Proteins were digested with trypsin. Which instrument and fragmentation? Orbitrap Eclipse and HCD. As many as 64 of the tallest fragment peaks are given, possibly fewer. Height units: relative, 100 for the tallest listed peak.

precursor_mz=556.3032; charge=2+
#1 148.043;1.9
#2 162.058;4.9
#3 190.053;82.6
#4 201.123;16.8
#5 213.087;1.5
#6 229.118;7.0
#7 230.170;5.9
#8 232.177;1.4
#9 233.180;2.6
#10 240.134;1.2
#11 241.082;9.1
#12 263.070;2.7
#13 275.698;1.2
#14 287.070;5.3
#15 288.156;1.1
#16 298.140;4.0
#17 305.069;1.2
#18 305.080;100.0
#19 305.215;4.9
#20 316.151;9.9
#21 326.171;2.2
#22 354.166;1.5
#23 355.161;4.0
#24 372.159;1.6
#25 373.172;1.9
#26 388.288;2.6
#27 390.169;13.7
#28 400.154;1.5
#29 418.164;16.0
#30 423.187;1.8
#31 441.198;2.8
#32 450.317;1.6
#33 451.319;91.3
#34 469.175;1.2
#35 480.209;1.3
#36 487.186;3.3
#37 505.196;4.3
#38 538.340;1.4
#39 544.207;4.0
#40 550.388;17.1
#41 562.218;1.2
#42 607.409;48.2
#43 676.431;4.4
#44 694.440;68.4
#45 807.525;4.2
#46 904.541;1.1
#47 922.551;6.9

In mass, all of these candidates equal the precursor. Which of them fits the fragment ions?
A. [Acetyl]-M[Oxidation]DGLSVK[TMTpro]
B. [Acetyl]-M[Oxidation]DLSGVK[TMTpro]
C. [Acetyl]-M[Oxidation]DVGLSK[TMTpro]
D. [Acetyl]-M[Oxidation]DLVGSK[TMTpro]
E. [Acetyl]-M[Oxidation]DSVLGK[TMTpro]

Option B. Compare the matched b and y ions: 7 for A, 11 for B, 5 for C, 7 for D and 5 for E.

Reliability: 99%
Peak assignments: 162.058 a1 | 190.053 b1 | 201.123 int(LS) | 229.118 int(DL) | 241.082 b2-CH4SO | 287.070 b2-H2O | 298.140 int(DLS-H2O) | 305.080 b2 | 305.215 tag ion | 316.151 int(DLS) | 354.166 b3-CH4SO | 373.172 int(DLSG) | 390.169 a3 | 400.154 b3-H2O | 418.164 b3 | 441.198 b4-CH4SO | 451.319 y1 | 487.186 b4-H2O | 505.196 b4 | 544.207 b5-H2O | 550.388 y2 | 562.218 b5 | 607.409 y3 | 676.431 y4-H2O | 694.440 y4 | 807.525 y5 | 904.541 y6-H2O | 922.551 y6